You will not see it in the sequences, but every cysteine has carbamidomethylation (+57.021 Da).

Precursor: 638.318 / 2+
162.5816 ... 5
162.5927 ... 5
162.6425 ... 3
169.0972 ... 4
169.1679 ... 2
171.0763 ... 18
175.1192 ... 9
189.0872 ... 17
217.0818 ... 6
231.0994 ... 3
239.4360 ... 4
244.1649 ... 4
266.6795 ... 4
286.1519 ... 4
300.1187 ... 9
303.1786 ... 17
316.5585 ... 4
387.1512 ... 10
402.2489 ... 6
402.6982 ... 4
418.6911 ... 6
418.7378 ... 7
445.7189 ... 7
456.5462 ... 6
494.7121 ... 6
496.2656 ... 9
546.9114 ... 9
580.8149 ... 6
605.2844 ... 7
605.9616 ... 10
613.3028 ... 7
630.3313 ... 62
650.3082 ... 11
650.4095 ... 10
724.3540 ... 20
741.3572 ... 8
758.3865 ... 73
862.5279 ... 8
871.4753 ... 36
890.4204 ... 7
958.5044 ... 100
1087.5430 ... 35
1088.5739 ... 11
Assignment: STESLQNNVQR
Probability correct: 0.99
Other candidates: none
Modified residues: none
Formula: C50H86N18O21
Theoretical neutral mass: 1274.6215 Da
Measured neutral mass: 1274.621 Da
Residues the ladder does not order: S1-T2
Matched peaks: [(171.0763, "b(2)-H2O"), (175.1192, "y(1)"), (189.0872, "b(2)"), (217.0818, "internal ES"), (231.0994, "internal TE"), (286.1519, "y(2)-NH3"), (300.1187, "b(3)-H2O"), (303.1786, "y(2)"), (387.1512, "b(4)-H2O"), (402.2489, "y(3)"), (613.3028, "y(5)-NH3"), (630.3313, "y(5)"), (741.3572, "y(6)-NH3"), (758.3865, "y(6)"), (871.4753, "y(7)"), (958.5044, "y(8)"), (1087.5430, "y(9)")]

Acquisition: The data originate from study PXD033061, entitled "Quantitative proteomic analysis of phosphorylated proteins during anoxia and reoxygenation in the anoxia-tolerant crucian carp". Sample: Carassius carassius. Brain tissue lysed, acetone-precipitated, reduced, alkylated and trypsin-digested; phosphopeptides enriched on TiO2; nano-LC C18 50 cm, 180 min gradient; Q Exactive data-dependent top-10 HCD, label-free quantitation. Experimental condition: material: brain; extract: phosphopeptides (TiO2 enrichment). The digest was prepared with trypsin. The mass spectrometer used for acquisition was Q Exactive.